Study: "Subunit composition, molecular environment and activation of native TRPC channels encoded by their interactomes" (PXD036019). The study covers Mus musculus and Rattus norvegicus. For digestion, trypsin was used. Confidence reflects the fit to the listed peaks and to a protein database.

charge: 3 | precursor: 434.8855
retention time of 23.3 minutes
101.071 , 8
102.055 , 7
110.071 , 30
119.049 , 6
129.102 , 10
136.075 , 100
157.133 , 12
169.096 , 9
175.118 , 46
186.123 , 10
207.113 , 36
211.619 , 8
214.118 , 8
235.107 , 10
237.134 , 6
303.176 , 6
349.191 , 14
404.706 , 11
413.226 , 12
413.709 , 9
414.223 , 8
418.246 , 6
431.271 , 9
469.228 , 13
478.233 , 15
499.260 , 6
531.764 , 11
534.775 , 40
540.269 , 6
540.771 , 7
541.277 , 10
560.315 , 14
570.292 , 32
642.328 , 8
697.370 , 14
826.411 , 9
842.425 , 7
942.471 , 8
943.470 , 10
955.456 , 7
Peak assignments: y_1 = 175.118; y_2 = 303.176; y_3 = 431.271; y_4 = 560.315; y_5 = 697.370; y_5(2+) = 349.191; y_6 = 826.411; y_6(2+) = 413.709; y_7 = 955.456; y_7(2+) = 478.233; y_8(2+) = 534.775; y_9(2+) = 570.292; b_2 = 235.107; y_6-H2O(2+) = 404.706; y_7-H2O(2+) = 469.228; a_2 = 207.113; Q immonium = 101.071; E immonium = 102.055; H immonium = 110.071; Y immonium = 136.075
Candidates:
- YALEEHEKQR (99%)
PTMs: none; Mass error: -1.3 ppm; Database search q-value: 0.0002; Observed mass: 1301.635 Da